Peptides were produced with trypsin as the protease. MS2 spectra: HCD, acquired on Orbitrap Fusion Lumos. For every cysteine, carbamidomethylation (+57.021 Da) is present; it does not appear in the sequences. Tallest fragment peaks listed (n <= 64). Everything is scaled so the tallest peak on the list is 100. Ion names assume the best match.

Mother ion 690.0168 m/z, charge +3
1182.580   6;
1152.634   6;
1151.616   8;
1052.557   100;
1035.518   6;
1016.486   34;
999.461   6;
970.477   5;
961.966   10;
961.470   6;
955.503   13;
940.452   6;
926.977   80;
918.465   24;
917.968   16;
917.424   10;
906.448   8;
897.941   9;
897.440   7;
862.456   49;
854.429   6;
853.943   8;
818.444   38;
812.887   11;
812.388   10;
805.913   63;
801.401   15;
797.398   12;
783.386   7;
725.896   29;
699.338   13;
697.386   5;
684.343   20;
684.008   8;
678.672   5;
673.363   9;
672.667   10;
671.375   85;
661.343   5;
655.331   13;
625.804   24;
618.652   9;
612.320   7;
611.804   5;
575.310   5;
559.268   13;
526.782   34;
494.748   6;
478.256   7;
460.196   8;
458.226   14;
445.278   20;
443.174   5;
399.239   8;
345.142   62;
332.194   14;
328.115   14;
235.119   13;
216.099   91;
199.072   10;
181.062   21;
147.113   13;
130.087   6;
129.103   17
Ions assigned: 129.10 (y1-H2O); 130.09 (y1-NH3); 147.11 (y1); 199.07 (b2-NH3); 216.10 (b2); 235.12 (internal-PH); 328.12 (b3-NH3); 332.19 (y3); 345.14 (b3); 399.24 (internal-GNKV); 445.28 (y4); 458.23 (b4); 460.20 (internal-CGNK); 478.26 (y8++); 526.78 (y9++); 575.31 (y15+++); 625.80 (b11++); 671.38 (y6); 684.01 (precursor-H2O+++); 684.34 (precursor-NH3+++); 697.39 (y12++); 699.34 (b12++); 725.90 (y13++); 797.40 (y14-NH3++); 805.91 (y14++); 812.39 (b14++); 812.89 (b14++ isotope); 818.44 (y7); 853.94 (y15-NH3++); 862.46 (y15++); 897.44 (b16++); 897.94 (b16++ isotope); 917.42 (b8); 917.97 (y16-H2O++); 918.47 (y16-NH3++); 926.98 (y16++); 955.50 (y8); 961.47 (b17++); 961.97 (b17++ isotope); 999.46 (b9-NH3); 1016.49 (b9); 1052.56 (y9); 1151.62 (y10)
Shortlist:
1. SQELCGNKVPHFPEIGQK [near certain, 99%]
Modified residues: only the fixed ones
Molecular formula: C90H142N26O28S
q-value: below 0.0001